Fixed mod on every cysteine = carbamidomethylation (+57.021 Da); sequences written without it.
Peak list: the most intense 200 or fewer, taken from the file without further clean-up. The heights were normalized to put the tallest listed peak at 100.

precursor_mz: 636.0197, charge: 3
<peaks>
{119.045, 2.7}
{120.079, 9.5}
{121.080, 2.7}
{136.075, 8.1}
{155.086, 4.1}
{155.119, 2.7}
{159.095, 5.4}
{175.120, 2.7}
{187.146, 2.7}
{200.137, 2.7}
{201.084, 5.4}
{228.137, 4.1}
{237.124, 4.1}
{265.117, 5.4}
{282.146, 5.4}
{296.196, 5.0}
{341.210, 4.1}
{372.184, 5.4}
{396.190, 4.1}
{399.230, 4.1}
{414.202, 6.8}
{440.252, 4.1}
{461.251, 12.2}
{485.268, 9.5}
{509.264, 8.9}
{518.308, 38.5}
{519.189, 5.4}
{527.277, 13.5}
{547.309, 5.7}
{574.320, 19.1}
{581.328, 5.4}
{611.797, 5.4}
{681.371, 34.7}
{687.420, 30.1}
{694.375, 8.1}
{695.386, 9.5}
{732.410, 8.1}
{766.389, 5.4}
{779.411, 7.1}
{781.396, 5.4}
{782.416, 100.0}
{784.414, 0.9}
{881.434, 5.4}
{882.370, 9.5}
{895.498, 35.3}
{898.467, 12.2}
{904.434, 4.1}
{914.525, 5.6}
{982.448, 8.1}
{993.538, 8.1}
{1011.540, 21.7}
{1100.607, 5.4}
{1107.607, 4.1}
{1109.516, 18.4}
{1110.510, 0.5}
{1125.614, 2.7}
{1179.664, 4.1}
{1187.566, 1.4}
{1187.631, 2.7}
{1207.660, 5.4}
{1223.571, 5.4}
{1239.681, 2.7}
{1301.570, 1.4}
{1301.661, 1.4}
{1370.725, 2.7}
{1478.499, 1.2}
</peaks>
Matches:
1. EAVNISLGNLLTYPFVR | confident
Modifications: none
Formula: C88H140N22O25
Monoisotopic mass: 1905.0360 Da
Mass error: +0.7 ppm
Matched intensity: 58%
Protein's organism: Actinidia chinensis
Peak annotations: 175.12 -> y1, 518.31 -> y4, 681.37 -> y5, 782.42 -> y6, 895.50 -> y7, 1179.66 -> y10, 201.08 -> b2, 414.20 -> b4, 527.28 -> b5, 784.41 -> b8, 898.47 -> b9, 1011.54 -> b10, 581.33 -> y10-H2O++, 282.15 -> b3-H2O, 396.19 -> b4-H2O, 509.26 -> b5-H2O, 881.43 -> b9-NH3, 993.54 -> b10-H2O, 1107.61 -> b11-NH3, 1207.66 -> b12-H2O, 1370.73 -> b13-H2O, 237.12 -> internal TY-CO, 265.12 -> internal TY, 120.08 -> imm. F, 136.08 -> imm. Y

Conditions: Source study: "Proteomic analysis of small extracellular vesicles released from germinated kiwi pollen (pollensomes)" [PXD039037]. Source organism: Actinidia chinensis. The sample: material: extracellular vesicles from pollen; treatment: germinated pollen; medium: germination medium (10% sucrose, boric acid, calcium nitrate). Digested with trypsin. Instrument | TripleTOF 6600.